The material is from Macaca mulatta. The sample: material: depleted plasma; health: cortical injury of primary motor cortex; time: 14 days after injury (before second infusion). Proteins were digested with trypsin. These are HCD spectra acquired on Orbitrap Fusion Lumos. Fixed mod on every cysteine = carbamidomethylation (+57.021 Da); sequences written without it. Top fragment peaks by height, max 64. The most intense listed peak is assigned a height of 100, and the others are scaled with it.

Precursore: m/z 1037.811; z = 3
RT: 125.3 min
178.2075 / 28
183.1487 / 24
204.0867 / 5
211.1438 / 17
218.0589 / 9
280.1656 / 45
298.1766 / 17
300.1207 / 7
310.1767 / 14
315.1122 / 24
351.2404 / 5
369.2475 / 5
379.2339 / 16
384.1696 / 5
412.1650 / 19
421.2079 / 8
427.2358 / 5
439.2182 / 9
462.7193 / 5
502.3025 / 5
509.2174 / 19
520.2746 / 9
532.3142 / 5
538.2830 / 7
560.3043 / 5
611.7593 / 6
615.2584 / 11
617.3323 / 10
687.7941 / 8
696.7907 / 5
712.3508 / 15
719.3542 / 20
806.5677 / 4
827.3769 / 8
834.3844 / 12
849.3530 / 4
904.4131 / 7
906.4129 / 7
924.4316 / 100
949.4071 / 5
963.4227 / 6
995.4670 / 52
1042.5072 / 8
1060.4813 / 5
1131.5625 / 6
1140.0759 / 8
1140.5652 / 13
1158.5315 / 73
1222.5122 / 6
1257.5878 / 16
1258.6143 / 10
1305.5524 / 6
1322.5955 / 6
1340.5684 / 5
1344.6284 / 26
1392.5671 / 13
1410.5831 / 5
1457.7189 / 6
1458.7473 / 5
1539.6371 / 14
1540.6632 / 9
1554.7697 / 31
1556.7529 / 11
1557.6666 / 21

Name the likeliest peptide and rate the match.
CGPPPPIDN[+0.9840]GDTTSFPLSVYAPDSSVEYK
Est. probability: 98%
Not ruled out: none found

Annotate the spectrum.
183.1487,internal PI-CO
211.1438,internal PI
218.0589,b2
280.1656,internal PLS-H2O
298.1766,internal PLS
300.1207,internal PDS
310.1767,y2
315.1122,b3
384.1696,a4
412.1650,b4
421.2079,y3-H2O
439.2182,y3
462.7193,y8^2+
502.3025,internal PPPPI
509.2174,b5
520.2746,y4-H2O
538.2830,y4
560.3043,internal PLSVY
615.2584,internal PDSSVE
617.3323,internal PPPPID
712.3508,y6
719.3542,b7
827.3769,y7
834.3844,b8
906.4129,y8-H2O
924.4316,y8
949.4071,b9
995.4670,y9
1158.5315,y10
1222.5122,b12
1257.5878,y11
1305.5524,b13-H2O
1344.6284,y12
1392.5671,b14-H2O
1410.5831,b14
1457.7189,y13
1539.6371,b15-H2O
1554.7697,y14

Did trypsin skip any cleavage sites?
There are none.

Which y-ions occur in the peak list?
y2, y3, y4, y6, y7, y8, y9, y10, y11, y12, y13 and y14.